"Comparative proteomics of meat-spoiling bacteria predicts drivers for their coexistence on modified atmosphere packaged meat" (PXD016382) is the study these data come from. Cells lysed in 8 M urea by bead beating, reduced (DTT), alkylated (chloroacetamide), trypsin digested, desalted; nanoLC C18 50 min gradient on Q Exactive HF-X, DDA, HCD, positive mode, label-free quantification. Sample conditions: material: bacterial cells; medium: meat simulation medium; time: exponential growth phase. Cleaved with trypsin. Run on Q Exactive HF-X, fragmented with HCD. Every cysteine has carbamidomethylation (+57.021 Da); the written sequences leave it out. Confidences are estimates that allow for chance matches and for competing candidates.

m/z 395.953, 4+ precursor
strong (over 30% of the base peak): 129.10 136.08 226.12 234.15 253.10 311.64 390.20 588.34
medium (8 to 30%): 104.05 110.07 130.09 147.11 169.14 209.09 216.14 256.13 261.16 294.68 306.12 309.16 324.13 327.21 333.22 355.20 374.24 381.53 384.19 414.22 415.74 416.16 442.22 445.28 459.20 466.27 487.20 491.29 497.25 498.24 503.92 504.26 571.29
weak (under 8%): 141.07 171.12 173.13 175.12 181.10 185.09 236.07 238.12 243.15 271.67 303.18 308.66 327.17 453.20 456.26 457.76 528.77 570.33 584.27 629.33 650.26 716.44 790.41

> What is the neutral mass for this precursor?
The expression (m/z − 1.00728) × 4 evaluates to 1579.783 Da.

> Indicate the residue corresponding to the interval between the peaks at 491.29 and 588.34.
A residue mass of 97.05, that of proline (P), matches the observed gap of 97.05.

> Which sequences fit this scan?
ADHYYTNKPSAVSK
Confidence in the match: very strong

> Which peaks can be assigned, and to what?
129.10: y1-H2O, 588.34: y6, 136.08: Y immonium, 234.15: y2, 253.10: internal DH, 147.11: y1, 324.13: b3, 110.07: H immonium, 416.16: internal DHY, 130.09: y1-NH3, 333.22: y3, 256.13: internal PSA, 466.27: y9++, 487.20: b4, 294.68: y6++, 491.29: y5, 504.26: y13+++ iso1, 503.92: y13+++, 216.14: y2-H2O, 355.20: internal PSAV, 459.20: a4, 415.74: y8++, 306.12: b3-H2O, 716.44: y7, 650.26: b5, 629.33: y11++, 570.33: y6-H2O, 185.09: internal PS, 238.12: internal PSA-H2O, 457.76: y9-NH3++, 171.12: internal AV, 243.15: internal NK

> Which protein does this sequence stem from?
Class I SAM-dependent methyltransferase (RAK27_12575, A0AAW9K4J4, Carnobacterium maltaromaticum), residues 2 to 15.

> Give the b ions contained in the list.
b3, b4 and b5.

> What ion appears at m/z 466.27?
For m/z 466.27, the assignment is y9++: the last 9 residues (TNKPSAVSK), charge 2+.